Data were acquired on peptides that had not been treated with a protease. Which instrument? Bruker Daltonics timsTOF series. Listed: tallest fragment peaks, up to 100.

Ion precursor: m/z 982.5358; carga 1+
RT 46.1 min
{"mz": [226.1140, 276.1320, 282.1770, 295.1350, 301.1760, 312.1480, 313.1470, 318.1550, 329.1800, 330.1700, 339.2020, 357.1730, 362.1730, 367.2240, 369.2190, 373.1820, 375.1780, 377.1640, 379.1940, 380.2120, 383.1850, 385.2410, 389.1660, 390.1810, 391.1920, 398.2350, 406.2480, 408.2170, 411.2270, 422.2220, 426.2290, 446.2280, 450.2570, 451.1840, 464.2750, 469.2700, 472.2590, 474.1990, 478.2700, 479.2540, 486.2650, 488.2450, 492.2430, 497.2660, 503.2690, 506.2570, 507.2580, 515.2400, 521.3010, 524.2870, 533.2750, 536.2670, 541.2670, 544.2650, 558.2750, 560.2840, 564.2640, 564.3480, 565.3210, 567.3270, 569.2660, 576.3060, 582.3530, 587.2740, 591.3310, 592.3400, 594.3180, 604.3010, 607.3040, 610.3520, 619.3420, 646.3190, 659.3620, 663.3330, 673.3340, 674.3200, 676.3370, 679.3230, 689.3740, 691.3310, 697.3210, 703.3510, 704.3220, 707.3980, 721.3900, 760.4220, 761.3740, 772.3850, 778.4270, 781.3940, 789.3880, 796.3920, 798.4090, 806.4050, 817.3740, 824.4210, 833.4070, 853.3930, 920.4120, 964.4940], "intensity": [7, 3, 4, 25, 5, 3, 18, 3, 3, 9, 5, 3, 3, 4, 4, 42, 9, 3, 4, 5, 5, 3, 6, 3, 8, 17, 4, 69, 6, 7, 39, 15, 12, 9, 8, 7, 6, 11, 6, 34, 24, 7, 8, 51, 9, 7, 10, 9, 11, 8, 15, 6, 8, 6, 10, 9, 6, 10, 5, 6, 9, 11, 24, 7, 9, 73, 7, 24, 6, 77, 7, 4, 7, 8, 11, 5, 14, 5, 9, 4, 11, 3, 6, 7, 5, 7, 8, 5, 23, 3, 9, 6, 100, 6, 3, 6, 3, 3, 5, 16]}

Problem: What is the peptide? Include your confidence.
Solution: ALPQSLPAW
Conf.: 99%

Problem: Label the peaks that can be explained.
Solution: y(2) 276.1320, b(3) 282.1770, int PQS-H2O 295.1350, int PQS 313.1470, int QSL 329.1800, int LPQ 339.2020, y(3) 373.1820, int LPQS 426.2290, a(5) 469.2700, b(5)-H2O 479.2540, y(4) 486.2650, b(5) 497.2660, a(6) 582.3530, b(6)-H2O 592.3400, int PQSLPA 594.3180, b(6) 610.3520, b(7) 707.3980, b(8)-H2O 760.4220, b(8) 778.4270, y(7) 798.4090

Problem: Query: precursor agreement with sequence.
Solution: Theoretical m/z = 982.5356, thus error = +0.2 ppm.

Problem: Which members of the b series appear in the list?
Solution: b3, b5, b6, b7 and b8.